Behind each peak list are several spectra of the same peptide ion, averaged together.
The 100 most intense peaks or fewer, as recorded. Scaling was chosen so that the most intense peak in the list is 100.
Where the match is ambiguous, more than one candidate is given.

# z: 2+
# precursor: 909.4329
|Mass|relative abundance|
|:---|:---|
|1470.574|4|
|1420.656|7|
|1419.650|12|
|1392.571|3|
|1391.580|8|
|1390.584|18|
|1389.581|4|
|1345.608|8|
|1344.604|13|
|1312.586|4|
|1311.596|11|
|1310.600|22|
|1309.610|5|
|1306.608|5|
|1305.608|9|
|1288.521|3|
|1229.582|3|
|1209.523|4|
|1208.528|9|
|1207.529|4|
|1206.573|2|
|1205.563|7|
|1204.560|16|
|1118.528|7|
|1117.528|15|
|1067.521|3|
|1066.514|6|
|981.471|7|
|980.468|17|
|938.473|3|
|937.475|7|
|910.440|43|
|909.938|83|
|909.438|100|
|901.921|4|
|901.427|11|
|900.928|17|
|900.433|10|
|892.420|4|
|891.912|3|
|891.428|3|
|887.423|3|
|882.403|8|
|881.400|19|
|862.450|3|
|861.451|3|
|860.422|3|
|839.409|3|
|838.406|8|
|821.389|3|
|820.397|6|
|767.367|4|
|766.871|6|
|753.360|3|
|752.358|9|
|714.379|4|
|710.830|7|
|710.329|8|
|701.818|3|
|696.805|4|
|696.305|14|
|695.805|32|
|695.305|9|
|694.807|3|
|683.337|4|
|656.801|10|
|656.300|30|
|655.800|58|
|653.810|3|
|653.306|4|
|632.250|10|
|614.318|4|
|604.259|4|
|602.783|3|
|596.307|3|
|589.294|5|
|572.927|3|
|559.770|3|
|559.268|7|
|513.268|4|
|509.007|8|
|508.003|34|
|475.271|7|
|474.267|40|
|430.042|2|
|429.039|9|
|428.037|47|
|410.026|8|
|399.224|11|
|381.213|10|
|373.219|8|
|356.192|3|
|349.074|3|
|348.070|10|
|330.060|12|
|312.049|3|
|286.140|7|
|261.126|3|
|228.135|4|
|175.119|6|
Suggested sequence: IEMETNGTIDPEEAIR - very likely, 90%
Mods: none
Chemical formula: C75H124N20O30S
Calculated monoisotopic mass: 1816.8513 Da
Matched intensity: 26%
Bond coverage: 3 of 15
Protein's organism: Escherichia coli
Order not shown by the fragments: I1-T5, N6-D10, P11-I15
Identified fragments: 909.438 is prec^2, 909.938 is prec^2 isotope, 910.440 is prec^2 2nd isotope, 900.928 is prec-NH3^2, 901.427 is prec-NH3^2 isotope, 900.433 is prec-H2O^2, 175.119 is y1, 513.268 is y9-H2O^2, 901.921 is prec-NH3^2 2nd isotope, 604.259 is b5, 714.379 is y6

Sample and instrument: The sample is from Escherichia coli. Fragmentation method: HCD.